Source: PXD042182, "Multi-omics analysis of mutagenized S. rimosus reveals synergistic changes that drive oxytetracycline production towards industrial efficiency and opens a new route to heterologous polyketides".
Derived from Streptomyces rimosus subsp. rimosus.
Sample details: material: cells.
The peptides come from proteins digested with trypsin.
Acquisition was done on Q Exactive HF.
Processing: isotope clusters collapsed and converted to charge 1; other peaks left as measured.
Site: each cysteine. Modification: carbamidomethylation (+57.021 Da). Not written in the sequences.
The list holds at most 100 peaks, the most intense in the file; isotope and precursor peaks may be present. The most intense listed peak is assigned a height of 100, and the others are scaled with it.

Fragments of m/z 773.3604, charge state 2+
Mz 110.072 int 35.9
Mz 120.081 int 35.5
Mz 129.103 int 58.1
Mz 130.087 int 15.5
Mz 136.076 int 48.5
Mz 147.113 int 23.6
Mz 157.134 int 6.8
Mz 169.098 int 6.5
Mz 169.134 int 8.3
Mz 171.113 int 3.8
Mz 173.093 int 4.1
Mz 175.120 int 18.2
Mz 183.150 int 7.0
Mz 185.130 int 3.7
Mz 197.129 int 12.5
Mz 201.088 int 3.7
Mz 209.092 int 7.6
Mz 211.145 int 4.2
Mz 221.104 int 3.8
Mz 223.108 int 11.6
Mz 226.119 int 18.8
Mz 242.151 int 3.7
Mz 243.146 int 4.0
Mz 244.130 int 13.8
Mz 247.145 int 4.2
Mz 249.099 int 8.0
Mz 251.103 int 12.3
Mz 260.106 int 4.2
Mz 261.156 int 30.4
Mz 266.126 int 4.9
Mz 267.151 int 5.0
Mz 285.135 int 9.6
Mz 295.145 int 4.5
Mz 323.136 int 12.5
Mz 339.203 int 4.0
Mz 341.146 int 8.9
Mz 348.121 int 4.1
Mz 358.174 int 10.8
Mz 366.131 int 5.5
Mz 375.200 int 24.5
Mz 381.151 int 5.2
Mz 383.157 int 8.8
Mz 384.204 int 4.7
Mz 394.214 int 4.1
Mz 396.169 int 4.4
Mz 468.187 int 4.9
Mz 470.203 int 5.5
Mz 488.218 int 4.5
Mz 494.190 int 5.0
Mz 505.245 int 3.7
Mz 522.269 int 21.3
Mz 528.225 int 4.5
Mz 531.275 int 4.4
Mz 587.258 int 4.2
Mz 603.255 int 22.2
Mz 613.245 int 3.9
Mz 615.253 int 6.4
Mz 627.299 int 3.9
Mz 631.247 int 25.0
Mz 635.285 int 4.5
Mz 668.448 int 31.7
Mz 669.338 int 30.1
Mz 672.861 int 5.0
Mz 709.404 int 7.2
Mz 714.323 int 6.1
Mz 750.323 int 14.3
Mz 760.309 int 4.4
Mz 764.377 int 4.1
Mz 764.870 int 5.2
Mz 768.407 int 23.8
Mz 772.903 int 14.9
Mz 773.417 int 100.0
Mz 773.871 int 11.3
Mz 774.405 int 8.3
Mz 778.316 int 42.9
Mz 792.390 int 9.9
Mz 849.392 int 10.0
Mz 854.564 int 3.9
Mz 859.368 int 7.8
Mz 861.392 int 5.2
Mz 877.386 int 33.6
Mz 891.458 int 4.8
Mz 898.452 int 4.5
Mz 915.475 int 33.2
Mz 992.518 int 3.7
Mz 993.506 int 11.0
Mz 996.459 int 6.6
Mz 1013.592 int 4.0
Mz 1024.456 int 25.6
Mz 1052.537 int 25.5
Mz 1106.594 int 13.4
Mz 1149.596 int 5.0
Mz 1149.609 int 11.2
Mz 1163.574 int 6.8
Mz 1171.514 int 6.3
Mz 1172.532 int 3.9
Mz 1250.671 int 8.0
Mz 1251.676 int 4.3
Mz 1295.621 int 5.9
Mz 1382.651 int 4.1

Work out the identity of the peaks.
147.113 y1 +K, 261.156 y2 +N, 375.200 y3 +N, 522.269 y4 +F, 669.338 y5 +F, 768.407 y6 +V, 915.475 y7 +F, 1052.537 y8 +H, 1295.621 y10 +DQ, 1382.651 y11 +S, 251.103 b2 +YS, 366.131 b3 +D, 494.190 b4 +Q, 631.247 b5 +H, 778.316 b6 +F, 877.386 b7 +V, 1024.456 b8 +F, 1171.514 b9 +F, 129.103 y1-H2O, 130.087 y1-NH3, 243.146 y2-H2O, 244.130 y2-NH3, 358.174 y3-NH3, 505.245 y4-NH3, 898.452 y7-NH3, 1163.574 y9-NH3, 348.121 b3-H2O, 760.309 b6-H2O, 381.151 b6-NH3^2+, 859.368 b7-H2O, 223.108 a2, 603.255 a5, 750.323 a6, 849.392 a7, 996.459 a8, 247.145 internal FV, 266.126 internal QH, 267.151 internal FF-CO, 285.135 internal HF, 295.145 internal FF, 384.204 internal HFV, 394.214 internal FVF, 468.187 internal SDQH, 528.225 internal DQHF, 531.275 internal HFVF, 110.072 imm. H, 120.081 imm. F, 136.076 imm. Y

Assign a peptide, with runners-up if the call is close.
YSDQHFVFFNNK - 99%

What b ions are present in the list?
b2, b3, b4, b5, b6, b7, b8 and b9.

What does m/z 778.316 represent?
At m/z 778.316 the ion is b6, which denotes the first 6 residues (YSDQHF), charge 1+.

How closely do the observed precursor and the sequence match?
The m/z should be 773.3597 in theory, so the error is +0.9 ppm.

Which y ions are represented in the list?
y1, y2, y3, y4, y5, y6, y7, y8, y10 and y11.